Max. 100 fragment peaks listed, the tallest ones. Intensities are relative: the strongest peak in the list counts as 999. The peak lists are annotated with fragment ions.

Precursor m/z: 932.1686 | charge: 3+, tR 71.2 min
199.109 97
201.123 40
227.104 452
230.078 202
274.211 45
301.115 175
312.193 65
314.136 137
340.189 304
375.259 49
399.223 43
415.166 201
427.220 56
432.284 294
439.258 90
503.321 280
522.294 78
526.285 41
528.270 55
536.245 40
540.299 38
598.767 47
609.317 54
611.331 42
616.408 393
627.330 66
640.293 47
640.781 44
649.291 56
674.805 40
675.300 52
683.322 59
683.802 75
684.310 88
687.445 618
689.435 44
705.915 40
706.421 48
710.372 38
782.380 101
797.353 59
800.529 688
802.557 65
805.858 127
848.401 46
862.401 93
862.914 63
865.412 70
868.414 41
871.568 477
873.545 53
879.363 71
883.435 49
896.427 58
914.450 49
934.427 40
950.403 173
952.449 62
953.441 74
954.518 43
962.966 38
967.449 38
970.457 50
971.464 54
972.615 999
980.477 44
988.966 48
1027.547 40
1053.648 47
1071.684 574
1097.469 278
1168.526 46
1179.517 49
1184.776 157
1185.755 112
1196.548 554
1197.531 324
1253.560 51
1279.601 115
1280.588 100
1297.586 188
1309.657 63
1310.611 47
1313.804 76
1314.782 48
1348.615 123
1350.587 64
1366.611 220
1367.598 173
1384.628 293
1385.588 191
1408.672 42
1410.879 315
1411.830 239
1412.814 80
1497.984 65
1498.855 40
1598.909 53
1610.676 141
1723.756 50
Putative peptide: unknown
Observed mass: 2793.484 Da

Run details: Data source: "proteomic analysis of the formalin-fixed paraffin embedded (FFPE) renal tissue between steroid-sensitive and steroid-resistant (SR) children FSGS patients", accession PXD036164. Sample source (organism): Homo sapiens. Sample conditions: material: kidney biopsy, formalin-fixed paraffin-embedded; clinical group: focal segmental glomerulosclerosis (children). Digestion: trypsin. The peptide ions were fragmented by HCD; the mass spectrometer was Q Exactive HF.